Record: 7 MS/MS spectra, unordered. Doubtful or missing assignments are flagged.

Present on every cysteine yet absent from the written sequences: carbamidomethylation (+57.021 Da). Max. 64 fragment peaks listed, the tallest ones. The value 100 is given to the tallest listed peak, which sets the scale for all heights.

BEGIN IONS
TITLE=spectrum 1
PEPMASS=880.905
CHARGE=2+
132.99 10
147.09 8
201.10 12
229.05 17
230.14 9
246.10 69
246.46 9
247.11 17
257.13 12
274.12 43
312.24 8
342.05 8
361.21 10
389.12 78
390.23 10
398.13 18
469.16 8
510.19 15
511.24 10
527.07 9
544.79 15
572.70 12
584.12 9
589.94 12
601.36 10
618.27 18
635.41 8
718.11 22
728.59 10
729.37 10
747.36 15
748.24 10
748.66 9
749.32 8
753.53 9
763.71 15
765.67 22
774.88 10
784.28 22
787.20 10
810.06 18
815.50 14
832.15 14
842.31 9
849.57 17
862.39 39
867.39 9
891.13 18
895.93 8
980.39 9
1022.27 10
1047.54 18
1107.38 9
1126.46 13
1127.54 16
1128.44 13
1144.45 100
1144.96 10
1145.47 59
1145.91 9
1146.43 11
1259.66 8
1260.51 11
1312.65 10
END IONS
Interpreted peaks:
147.09	y1 +K
361.21	y3 +TL
618.27	y5 +QE
747.36	y6 +E
862.39	y7 +D
1047.54	y9 +NA
1144.45	y10 +P
1259.66	y11 +D
274.12	b2 +CL
389.12	b3 +D
729.37	y6-H2O
1127.54	y10-NH3
1126.46	b10-NH3
132.99	a1
246.10	a2
390.23	b3 isotope
1128.44	y10-NH3 isotope
Hits:
1. CLDLDPNADEQETLK 99%
Residues the ladder does not order: C1-L2, N7-A8, Q11-E12, T13-L14

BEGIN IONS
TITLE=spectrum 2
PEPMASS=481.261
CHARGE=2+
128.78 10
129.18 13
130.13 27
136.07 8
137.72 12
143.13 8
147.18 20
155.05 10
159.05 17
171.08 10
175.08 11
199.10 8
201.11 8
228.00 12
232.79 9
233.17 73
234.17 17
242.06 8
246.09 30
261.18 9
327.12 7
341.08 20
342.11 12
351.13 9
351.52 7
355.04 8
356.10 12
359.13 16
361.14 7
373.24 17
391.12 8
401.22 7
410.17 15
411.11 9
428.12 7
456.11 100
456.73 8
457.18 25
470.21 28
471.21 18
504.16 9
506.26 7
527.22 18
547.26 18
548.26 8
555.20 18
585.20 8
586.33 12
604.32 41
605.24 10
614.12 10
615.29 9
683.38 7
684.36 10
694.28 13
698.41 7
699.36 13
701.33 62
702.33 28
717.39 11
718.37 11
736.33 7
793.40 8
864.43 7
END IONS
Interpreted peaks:
147.18	y1 +K
246.09	y2 +V
361.14	y3 +D
547.26	y4 +W
604.32	y5 +G
701.33	y6 +P
351.13	y6++
261.18	b2 +FL
129.18	y1-H2O
683.38	y6-H2O
684.36	y6-NH3
698.41	b6-H2O
233.17	a2
159.05	imm W
548.26	y4 isotope
605.24	y5 isotope
702.33	y6 isotope
Hits:
1. FLPGWDVK 99%
Residues the ladder does not order: F1-L2

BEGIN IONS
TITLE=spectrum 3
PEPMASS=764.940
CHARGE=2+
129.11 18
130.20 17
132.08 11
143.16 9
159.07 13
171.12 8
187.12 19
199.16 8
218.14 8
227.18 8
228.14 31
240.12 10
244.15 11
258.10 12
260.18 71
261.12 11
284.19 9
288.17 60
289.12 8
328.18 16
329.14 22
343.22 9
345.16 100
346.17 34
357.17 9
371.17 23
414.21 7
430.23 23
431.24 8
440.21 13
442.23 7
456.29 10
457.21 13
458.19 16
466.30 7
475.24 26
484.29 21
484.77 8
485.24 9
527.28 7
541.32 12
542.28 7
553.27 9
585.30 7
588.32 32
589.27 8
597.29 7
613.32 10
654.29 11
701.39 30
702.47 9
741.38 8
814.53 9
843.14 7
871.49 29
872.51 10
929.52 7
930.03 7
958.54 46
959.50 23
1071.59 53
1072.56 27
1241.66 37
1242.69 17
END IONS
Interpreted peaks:
218.14	y2 +AK
475.24	y4 +EQ
588.32	y5 +L
701.39	y6 +L
814.53	y7 +I
871.49	y8 +G
958.54	y9 +S
1071.59	y10 +I
1241.66	y12 +GI
288.17	b2 +TW
345.16	b3 +G
458.19	b4 +I
129.11	y1-H2O
328.18	y3-H2O
329.14	y3-NH3
457.21	y4-H2O
527.28	y10-H2O++
440.21	b4-H2O
553.27	b5-H2O
260.18	a2
430.23	a4
159.07	imm W
589.27	y5 isotope
702.47	y6 isotope
872.51	y8 isotope
959.50	y9 isotope
1072.56	y10 isotope
1242.69	y12 isotope
Hits:
1. TWGIISGILLEQAK 99%
Residues the ladder does not order: T1-W2, E11-Q12, A13-K14

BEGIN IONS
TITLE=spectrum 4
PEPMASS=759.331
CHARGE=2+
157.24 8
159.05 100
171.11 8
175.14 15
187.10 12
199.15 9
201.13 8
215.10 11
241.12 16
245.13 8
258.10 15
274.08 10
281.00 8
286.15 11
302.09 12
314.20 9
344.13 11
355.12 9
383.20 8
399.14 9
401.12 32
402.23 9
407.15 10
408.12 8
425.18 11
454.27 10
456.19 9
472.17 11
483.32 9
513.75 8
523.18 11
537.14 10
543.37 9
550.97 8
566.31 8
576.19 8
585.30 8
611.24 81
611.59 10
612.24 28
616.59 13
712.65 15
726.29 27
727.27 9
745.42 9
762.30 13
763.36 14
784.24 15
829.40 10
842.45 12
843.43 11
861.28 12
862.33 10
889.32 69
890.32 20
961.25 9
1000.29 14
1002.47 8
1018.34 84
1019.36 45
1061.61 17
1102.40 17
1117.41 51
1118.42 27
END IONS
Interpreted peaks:
175.14	y1 +R
425.18	y3 +YS
611.24	y5 +GE
726.29	y6 +D
889.32	y7 +Y
1018.34	y8 +E
1117.41	y9 +V
215.10	b2 +VD
401.12	b3 +W
407.15	y3-H2O
537.14	y4-NH3
383.20	b3-H2O
187.10	a2
472.17	a4
159.05	imm W
402.23	b3 isotope
727.27	y6 isotope
890.32	y7 isotope
1019.36	y8 isotope
1118.42	y9 isotope
Hits:
1. VDWVEYDGEYSR 99%
Residues the ladder does not order: V1-D2, G8-E9, Y10-S11

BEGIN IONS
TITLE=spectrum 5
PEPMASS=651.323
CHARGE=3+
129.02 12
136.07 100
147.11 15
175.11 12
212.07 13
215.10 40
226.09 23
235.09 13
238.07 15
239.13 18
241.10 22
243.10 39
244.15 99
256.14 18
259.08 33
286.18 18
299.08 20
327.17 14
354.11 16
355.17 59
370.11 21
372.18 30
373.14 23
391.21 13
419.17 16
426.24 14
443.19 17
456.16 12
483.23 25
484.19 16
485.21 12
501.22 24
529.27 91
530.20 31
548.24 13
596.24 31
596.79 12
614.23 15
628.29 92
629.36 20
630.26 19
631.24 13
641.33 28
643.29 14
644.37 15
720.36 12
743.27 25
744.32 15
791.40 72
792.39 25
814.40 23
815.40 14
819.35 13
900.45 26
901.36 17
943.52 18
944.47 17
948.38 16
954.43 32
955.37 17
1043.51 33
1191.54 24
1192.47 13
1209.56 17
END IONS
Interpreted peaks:
147.11	y1 +K
244.15	y2 +P
373.14	y3 +E
529.27	y5 +GV
628.29	y6 +V
791.40	y7 +Y
954.43	y8 +Y
1209.56	y11 +PGT
243.10	b2 +IE
372.18	b3 +E
501.22	b4 +E
614.23	b5 +L
743.27	b6 +E
1191.54	y11-H2O
354.11	b3-H2O
483.23	b4-H2O
215.10	a2
226.09	y2-H2O or b2-NH3
355.17	y3-H2O or b3-NH3
596.24	b5-H2O or y11-H2O++
136.07	imm Y
530.20	y5 isotope
629.36	y6 isotope
744.32	b6 isotope
792.39	y7 isotope
955.37	y8 isotope
1192.47	y11-H2O isotope
Hits:
1. IEEELEPGTYYVGVEPK 99%
Residues the ladder does not order: I1-E2, P7-T9, G13-V14

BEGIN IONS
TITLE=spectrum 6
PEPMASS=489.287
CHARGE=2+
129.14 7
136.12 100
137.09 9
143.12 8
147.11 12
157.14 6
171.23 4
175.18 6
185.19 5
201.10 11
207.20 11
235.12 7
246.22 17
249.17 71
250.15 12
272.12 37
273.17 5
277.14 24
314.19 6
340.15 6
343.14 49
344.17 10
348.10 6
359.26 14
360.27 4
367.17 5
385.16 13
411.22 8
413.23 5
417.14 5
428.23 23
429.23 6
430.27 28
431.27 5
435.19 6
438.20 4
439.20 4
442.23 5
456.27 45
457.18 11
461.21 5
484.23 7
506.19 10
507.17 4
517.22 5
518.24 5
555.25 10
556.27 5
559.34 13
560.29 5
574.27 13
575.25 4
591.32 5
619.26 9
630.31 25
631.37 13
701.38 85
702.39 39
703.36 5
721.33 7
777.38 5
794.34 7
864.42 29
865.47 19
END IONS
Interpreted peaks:
147.11	y1 +K
246.22	y2 +V
359.26	y3 +L
430.27	y4 +A
559.34	y5 +E
630.31	y6 +A
701.38	y7 +A
864.42	y8 +Y
277.14	b2 +IY
348.10	b3 +A
619.26	b6 +AEA
129.14	y1-H2O
413.23	y4-NH3
249.17	a2
591.32	a6
136.12	imm Y
360.27	y3 isotope
431.27	y4 isotope
560.29	y5 isotope
631.37	y6 isotope
702.39	y7 isotope
865.47	y8 isotope
Hits:
1. IYAAEALVK 99%
Residues the ladder does not order: none

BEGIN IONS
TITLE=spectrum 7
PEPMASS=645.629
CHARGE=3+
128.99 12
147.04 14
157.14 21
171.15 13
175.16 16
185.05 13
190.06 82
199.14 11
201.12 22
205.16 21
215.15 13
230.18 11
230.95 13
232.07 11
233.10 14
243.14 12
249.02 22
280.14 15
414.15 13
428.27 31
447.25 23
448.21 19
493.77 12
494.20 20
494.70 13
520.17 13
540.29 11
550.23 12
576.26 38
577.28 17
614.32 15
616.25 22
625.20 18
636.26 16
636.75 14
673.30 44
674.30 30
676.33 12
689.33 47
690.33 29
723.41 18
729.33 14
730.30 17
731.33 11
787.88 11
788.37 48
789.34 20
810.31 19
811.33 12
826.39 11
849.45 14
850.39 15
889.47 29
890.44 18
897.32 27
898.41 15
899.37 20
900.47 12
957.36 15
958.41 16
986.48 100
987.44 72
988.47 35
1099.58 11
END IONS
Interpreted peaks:
175.16	y1 +R
232.07	y2 +G
428.27	y4 +PV
280.14	y5++ +M
616.25	y6 +G
673.30	y7 +G
897.32	y9 +SH
249.02	b2 +TM[Oxidation]
520.17	a5 or b9++
810.31	y8 or b7
898.41	y9 isotope
Hits:
1. TM[Oxidation]IEGFDDISHGGMPVGR 65%
2. TMIEGFDDISHGGM[Oxidation]PVGR 25%
The site of the modification is ambiguous.

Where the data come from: This one is from Trichodesmium erythraeum IMS101. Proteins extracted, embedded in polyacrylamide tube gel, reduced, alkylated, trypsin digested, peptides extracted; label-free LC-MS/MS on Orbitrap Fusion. Experimental condition: strain: IMS101. The protease here was trypsin. The data come from Orbitrap Fusion. Expect fragment mass errors of up to 0.5 m/z.